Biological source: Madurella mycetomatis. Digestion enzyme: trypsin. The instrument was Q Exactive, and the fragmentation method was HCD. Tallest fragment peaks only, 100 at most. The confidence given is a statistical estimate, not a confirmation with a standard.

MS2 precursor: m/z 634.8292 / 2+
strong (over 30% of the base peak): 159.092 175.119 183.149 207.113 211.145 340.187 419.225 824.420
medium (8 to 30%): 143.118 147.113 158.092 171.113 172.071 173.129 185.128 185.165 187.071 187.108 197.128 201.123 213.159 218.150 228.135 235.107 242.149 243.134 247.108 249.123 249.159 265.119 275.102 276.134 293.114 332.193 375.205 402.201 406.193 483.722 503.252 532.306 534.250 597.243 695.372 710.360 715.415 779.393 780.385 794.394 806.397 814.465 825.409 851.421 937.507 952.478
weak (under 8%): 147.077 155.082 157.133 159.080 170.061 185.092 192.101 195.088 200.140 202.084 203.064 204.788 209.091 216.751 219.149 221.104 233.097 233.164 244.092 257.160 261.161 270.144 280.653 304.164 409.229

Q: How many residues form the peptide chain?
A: Its length is 11 residues.

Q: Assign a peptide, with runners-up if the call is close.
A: AYPIEYISNAK
Assignment confidence: almost certain, 99%

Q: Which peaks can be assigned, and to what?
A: 147.113 -> y1 +K | 218.150 -> y2 +A | 332.193 -> y3 +N | 419.225 -> y4 +S | 532.306 -> y5 +I | 695.372 -> y6 +Y | 824.420 -> y7 +E | 937.507 -> y8 +I | 235.107 -> b2 +AY | 200.140 -> y2-H2O | 201.123 -> y2-NH3 | 402.201 -> y4-NH3 | 806.397 -> y7-H2O | 207.113 -> a2 | 304.164 -> a3 | 340.187 -> internal PIE | 503.252 -> internal YPIE

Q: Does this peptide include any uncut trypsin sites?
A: The peptide contains none.

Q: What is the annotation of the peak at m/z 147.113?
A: Peak m/z 147.113 -> y1: the last residue (K), charge 1+.

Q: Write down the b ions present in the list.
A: b2.